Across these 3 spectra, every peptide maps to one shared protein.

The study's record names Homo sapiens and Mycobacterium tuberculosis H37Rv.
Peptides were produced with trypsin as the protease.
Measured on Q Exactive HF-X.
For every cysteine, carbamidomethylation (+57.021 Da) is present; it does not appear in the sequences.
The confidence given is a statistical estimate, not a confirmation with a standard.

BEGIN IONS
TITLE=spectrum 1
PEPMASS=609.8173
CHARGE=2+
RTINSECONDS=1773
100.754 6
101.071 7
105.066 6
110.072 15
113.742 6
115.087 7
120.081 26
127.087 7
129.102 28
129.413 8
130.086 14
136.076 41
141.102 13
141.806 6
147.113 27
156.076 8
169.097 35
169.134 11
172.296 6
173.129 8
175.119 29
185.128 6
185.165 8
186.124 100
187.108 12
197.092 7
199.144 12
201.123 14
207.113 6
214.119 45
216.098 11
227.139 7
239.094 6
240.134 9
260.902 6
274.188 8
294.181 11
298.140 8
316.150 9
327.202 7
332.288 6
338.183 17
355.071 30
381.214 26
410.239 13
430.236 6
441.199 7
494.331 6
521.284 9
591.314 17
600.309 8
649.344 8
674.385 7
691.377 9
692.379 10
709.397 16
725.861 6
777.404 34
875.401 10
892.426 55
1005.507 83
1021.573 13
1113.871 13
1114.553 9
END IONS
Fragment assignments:
175.119,y1
521.284,y4
649.344,y5
777.404,y6
892.426,y7
1005.507,y8
214.119,b2
327.202,b3
875.401,y7-NH3
197.092,b2-NH3
186.124,a2
101.071,imm. Q
120.081,imm. F
Assignment: NVIDQQFAQR
Est. probability: 0.99

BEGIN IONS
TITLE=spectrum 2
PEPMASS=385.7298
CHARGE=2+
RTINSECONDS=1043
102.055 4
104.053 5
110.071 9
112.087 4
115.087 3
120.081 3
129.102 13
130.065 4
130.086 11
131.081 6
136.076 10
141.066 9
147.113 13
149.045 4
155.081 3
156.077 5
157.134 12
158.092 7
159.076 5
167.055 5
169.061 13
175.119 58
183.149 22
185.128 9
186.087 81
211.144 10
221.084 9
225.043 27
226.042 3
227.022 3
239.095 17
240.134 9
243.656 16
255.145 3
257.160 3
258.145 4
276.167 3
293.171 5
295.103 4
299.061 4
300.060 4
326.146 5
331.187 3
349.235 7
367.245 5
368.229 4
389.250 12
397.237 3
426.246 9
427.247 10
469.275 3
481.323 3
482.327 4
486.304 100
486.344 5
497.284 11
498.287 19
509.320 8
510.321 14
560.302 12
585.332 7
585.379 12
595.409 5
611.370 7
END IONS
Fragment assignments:
175.119,y1
276.167,y2
389.250,y3
486.304,y4
243.656,y4^2
585.379,y5
186.087,b2
469.275,y4-NH3
169.061,b2-NH3
158.092,a2
257.160,a3
183.149,int(PI-CO)
211.144,int(PI)
112.087,imm. R-NH3
Assignment: ANVPITR
Est. probability: 0.99

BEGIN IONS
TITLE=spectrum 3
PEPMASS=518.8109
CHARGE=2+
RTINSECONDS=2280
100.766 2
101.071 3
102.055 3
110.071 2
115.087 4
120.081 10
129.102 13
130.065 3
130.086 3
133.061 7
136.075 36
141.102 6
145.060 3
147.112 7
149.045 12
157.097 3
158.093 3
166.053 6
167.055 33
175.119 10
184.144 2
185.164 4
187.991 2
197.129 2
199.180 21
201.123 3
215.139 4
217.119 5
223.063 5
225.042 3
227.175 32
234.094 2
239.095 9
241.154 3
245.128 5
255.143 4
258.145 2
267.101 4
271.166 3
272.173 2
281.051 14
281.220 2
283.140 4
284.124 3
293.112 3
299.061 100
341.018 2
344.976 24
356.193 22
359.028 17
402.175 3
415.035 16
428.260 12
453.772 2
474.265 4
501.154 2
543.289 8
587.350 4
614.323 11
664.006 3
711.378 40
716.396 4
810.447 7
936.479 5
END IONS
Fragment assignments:
175.119,y1
272.173,y2
428.260,y4
543.289,y5
614.323,y6
711.378,y7
356.193,y7^2
810.447,y8
227.175,b2
158.093,y1-NH3
255.143,y2-NH3
199.180,a2
284.124,int(PAD)
Assignment: LLVPADGVPR
Est. probability: 0.99

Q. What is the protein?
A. Isoniazid-induced protein IniC (iniC, P9WJ95, Mycobacterium tuberculosis).

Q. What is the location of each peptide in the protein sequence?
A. ANVPITR (102-108), LLVPADGVPR (161-170), NVIDQQFAQR (347-356).

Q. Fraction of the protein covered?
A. 5% coverage, from 27 of 493 residues.